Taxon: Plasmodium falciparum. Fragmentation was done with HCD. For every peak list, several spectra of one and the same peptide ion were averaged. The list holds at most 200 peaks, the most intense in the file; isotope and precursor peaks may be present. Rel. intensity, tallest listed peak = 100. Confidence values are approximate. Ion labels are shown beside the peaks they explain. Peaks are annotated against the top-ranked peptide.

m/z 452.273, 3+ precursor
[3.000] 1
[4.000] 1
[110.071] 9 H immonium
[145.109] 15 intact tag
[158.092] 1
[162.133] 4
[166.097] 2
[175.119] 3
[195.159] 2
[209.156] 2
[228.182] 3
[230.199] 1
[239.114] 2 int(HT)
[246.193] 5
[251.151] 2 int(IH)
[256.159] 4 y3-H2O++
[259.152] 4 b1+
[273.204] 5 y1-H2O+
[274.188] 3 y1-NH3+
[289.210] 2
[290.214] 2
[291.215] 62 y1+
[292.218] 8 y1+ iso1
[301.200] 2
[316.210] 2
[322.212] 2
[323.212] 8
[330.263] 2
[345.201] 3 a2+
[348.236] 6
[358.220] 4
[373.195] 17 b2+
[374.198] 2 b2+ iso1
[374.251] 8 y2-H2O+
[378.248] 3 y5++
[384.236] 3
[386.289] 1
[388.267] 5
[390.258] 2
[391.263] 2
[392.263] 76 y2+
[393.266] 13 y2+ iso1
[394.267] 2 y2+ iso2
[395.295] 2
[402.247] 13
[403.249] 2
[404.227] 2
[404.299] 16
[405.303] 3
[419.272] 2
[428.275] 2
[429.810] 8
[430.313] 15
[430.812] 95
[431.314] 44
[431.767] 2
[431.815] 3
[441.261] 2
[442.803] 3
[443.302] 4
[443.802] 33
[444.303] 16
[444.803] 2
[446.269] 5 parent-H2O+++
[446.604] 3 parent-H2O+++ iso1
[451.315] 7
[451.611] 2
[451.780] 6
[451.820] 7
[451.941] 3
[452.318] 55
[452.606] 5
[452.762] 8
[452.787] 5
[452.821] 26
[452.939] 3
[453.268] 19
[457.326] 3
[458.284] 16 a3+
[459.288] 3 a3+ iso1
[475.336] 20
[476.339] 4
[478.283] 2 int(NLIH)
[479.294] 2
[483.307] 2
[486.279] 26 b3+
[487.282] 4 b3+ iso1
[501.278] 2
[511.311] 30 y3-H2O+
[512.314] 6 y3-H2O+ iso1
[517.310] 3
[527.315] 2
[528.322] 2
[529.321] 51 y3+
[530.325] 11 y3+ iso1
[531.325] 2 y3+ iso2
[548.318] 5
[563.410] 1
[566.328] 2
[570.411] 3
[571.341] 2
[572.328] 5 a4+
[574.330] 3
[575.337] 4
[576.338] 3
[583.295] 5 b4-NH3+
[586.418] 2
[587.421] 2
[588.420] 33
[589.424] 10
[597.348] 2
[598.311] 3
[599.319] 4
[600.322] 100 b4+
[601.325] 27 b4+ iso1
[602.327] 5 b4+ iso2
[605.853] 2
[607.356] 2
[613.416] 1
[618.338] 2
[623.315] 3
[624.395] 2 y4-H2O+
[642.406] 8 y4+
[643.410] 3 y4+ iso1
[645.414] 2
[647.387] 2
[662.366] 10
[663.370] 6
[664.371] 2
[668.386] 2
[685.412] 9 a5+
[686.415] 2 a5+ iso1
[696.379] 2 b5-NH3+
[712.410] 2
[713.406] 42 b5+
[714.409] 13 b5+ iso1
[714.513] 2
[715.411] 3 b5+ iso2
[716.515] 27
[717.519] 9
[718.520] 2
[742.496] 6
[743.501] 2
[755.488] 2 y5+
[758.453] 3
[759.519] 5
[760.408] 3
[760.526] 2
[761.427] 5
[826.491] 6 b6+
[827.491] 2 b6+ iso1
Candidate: (+144.10)-NNINLIHTK(+144.10)
P(correct): 99%
Modified residues: an iTRAQ 4-plex tag on the N-terminus and an iTRAQ 4-plex tag on K9
Elemental formula: C54[13C]6H103N17[15N]2O16
Explained intensity: 47%
Backbone bonds with an ion: 8 of 8
Residues the ladder does not order: none